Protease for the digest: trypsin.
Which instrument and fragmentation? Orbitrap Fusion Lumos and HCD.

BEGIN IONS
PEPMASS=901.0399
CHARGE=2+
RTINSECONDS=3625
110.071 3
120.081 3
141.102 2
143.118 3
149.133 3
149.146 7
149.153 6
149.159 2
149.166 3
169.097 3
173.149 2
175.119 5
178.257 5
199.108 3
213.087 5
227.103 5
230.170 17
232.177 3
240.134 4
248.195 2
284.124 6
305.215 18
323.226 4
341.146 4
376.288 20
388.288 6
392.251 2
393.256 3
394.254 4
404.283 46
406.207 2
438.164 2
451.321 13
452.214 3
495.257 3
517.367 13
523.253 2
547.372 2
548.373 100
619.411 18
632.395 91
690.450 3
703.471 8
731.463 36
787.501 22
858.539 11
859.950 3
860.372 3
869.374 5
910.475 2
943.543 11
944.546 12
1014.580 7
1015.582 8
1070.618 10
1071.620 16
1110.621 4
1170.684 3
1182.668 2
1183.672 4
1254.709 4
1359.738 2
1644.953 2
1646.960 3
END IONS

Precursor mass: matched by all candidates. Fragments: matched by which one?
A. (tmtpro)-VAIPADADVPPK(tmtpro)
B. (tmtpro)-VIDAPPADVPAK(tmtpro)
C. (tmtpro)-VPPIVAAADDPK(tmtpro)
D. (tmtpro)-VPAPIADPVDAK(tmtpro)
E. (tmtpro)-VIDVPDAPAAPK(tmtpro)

E, sequence (tmtpro)-VIDVPDAPAAPK(tmtpro).

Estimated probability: 0.99
Identified fragments:
m/z 141.10: AP-28 internal
m/z 169.10: AP internal
m/z 213.09: PD internal
m/z 240.13: APA internal
m/z 284.12: PDA internal
m/z 305.22: whole tag
m/z 376.29: a(1)
m/z 404.28: b(1)
m/z 451.32: y(1)
m/z 452.21: PDAPA internal
m/z 517.37: b(2)
m/z 523.25: PDAPAA internal
m/z 548.37: y(2)
m/z 619.41: y(3)
m/z 632.40: b(3)
m/z 690.45: y(4)
m/z 703.47: a(4)
m/z 731.46: b(4)
m/z 787.50: y(5)
m/z 858.54: y(6)
m/z 943.54: b(6)
m/z 944.55: b(6)+i
m/z 1014.58: b(7)
m/z 1015.58: b(7)+i
m/z 1070.62: y(8)
m/z 1182.67: b(9)